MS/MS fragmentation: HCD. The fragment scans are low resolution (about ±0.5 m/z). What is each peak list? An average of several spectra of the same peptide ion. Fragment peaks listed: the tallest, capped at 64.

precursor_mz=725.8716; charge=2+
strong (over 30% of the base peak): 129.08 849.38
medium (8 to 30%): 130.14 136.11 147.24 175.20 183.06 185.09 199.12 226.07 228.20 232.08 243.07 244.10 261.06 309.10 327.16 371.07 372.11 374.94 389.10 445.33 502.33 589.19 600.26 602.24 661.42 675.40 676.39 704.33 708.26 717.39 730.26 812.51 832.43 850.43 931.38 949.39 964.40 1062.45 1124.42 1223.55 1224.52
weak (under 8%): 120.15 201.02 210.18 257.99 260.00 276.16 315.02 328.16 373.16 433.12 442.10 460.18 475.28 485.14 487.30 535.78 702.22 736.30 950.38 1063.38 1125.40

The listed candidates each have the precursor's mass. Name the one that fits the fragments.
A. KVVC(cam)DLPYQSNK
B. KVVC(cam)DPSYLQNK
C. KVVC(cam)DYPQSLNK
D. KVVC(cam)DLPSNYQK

It is B, KVVC(cam)DPSYLQNK. Counting the matched b and y ions gives 13 for A, 16 for B, 12 for C and 13 for D.

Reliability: 99%
Labelled peaks: 129.08 -> y1-H2O+, 136.11 -> imm Y, 210.18 -> b2-H2O+, 228.20 -> b2+, 243.07 -> y2-H2O+, 244.10 -> y2-NH3+, 261.06 -> y2+, 309.10 -> b3-H2O+, 327.16 -> b3+, 371.07 -> y3-H2O+, 372.11 -> y3-NH3+, 389.10 -> y3+, 475.28 -> b8++, 485.14 -> y4-NH3+, 487.30 -> b4+, 502.33 -> y4+, 602.24 -> b5+, 849.38 -> y7+, 850.43 -> y7+ M+1, 931.38 -> b8-H2O+, 949.39 -> b8+, 950.38 -> b8+ M+1, 964.40 -> y8+, 1062.45 -> b9+, 1063.38 -> b9+ M+1, 1124.42 -> y9+, 1125.40 -> y9+ M+1, 1223.55 -> y10+, 1224.52 -> y10+ M+1